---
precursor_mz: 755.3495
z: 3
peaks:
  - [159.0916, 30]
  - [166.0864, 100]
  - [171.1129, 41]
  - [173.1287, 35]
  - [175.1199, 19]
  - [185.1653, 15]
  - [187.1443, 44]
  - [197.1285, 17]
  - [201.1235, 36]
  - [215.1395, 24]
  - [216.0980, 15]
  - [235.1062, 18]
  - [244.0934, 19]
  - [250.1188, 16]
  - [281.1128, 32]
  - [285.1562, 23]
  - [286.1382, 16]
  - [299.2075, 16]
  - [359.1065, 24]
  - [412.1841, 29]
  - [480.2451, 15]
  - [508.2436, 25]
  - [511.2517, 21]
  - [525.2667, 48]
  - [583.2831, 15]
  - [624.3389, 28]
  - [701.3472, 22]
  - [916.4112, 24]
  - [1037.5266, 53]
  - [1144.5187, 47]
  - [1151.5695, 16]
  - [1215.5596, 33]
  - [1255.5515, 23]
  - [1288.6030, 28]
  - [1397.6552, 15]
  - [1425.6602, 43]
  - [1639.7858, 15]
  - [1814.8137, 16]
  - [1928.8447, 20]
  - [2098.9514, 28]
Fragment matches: y1 +F 166.0864, y2 +D 281.1128, b2 +VA 171.1129, b3 +N 285.1562, b11 1288.6030, b12 +H 1425.6602, b14 +IT 1639.7858, b18 2098.9514, a12 1397.6552
Candidate: VANYC(cam)STHLLEHITTNEDF
Estimated probability: 90%
Formula: C98H146N26O34S; Monoisotopic mass: 2263.0215 Da; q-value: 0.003; Protein: Protein phosphatase 1B (Ppm1b, P36993); Organism: Mus musculus

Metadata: The biological material was derived from Mus musculus. Sample conditions: strain: NOD; material: pancreatic islets. The protein sample was treated with trypsin for digestion. Instrument: timsTOF. Fragment peaks have been charge-reduced to 1+ wherever their charge could be determined.